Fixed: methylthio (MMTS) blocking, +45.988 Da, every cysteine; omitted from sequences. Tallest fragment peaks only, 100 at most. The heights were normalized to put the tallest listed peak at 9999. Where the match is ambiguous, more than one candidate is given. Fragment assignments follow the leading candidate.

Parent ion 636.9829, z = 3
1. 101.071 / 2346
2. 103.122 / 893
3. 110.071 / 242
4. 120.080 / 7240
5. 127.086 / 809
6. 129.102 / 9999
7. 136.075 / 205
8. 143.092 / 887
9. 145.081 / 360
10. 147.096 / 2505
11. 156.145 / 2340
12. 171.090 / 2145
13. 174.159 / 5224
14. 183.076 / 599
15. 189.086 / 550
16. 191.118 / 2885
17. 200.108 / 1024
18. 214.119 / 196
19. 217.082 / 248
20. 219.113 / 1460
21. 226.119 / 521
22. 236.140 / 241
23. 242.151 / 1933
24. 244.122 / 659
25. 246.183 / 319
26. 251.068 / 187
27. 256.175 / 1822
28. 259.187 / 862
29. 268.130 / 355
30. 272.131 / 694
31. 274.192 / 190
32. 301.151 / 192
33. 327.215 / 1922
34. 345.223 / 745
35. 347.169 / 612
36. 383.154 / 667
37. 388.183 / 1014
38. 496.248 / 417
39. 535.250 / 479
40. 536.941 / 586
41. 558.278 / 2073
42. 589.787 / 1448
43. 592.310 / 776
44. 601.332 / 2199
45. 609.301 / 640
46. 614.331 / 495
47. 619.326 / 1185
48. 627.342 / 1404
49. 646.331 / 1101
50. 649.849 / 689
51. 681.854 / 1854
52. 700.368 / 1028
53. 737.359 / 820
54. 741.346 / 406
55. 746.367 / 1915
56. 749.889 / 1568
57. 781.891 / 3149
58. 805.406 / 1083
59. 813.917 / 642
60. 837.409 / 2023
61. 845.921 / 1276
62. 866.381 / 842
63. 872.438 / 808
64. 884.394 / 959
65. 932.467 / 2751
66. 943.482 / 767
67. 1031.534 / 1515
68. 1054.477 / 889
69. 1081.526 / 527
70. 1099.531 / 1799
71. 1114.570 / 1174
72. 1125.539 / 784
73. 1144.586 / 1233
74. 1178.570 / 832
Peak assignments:
246.183  y2 +VK
932.467  y8
1031.534  y9 +V
1178.570  y10 +M(+15.99)
589.787  y10^2
646.331  y11^2 +L
681.854  y12^2 +A
746.367  y13^2 +E
781.891  y14^2 +A
845.921  y15^2 +Q
219.113  b2 +FA
347.169  b3 +Q
129.102  y1-18
1114.570  y10-64
614.331  y11-64^2
649.849  y12-64^2
737.359  y13-18^2
749.889  y14-64^2
813.917  y15-64^2
837.409  y15-17^2
872.438  y16-18^2
1144.586  b11-18
191.118  a2
301.151  int GKD
101.071  Imm-Q
120.080  Imm-F
Call: FAQAEALM(+15.99)VGKDEEQVK
Confidence: confident, 99%
Modified residues: oxidation on M8 | Intensity explained: 51% | Bond coverage: 9 of 16 | Observed mass: 1907.927 Da | Specificity: one end was not made by the enzyme

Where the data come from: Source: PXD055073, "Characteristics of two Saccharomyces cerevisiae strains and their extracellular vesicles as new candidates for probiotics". Taxonomy: Saccharomyces cerevisiae. Recorded for this sample: material: extracellular vesicles. Digestion protease: trypsin. The spectra were recorded on Q Exactive.